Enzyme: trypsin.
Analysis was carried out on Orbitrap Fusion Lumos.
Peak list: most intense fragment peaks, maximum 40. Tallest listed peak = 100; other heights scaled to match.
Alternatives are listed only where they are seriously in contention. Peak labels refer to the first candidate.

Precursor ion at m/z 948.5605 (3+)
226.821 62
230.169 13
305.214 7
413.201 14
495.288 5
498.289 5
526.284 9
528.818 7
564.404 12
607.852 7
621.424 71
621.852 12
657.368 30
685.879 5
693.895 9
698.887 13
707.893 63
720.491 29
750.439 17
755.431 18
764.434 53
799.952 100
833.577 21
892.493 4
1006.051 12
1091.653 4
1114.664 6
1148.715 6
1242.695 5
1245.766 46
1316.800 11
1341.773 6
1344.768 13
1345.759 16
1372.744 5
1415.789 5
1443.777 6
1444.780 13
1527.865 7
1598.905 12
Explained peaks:
- intact tag, 305.214
- internal PSLD, 413.201
- b1, 495.288
- internal PSLDL, 526.284
- b3²⁺, 528.818
- y2, 564.404
- y3, 621.424
- b5²⁺, 621.852
- b6²⁺, 657.368
- b7-H2O²⁺, 698.887
- b7²⁺, 707.893
- y4, 720.491
- b8-H2O²⁺, 755.431
- b8²⁺, 764.434
- b9²⁺, 799.952
- y5, 833.577
- b13²⁺, 1006.051
- y8, 1148.715
- b5, 1242.695
- y9, 1245.766
- y10, 1316.800
- b8, 1527.865
- b9, 1598.905
Sequence: (tmtpro)-W(kyn)K(tmtpro)EGEATLAPSLDLVGK(tmtpro)I, probability 90%
Chemical formula: C111[13C]21H218N24[15N]6O37
Explained intensity: 74%
Bond coverage: 12 of 17